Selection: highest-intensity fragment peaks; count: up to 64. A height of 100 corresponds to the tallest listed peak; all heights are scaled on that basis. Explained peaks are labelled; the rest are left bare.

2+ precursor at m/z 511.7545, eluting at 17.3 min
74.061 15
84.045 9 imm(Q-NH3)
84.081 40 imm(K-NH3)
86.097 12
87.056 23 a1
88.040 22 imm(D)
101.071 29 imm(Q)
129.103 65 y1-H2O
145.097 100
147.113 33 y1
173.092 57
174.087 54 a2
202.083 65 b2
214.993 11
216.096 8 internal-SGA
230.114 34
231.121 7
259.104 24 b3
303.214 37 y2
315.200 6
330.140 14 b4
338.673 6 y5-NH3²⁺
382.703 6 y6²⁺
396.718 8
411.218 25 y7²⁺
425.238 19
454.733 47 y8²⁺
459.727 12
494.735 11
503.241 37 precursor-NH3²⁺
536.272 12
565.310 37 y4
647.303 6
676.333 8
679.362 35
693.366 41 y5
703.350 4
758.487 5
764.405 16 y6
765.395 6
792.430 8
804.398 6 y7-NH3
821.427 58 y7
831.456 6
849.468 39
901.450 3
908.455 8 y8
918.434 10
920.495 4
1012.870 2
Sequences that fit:
* NSGAQFDRK (0.99)
Chemical formula: C42H67N15O15 | Theoretical neutral mass: 1021.4941 Da | Bond coverage: 7 of 8 | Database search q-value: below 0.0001 | Measured neutral mass: 1021.494 Da

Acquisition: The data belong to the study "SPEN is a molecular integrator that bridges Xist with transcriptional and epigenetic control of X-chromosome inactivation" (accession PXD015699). The biological material was derived from Mus musculus. Peptides were produced with trypsin as the protease. The spectra come from Q Exactive HF-X, and fragmentation was by HCD.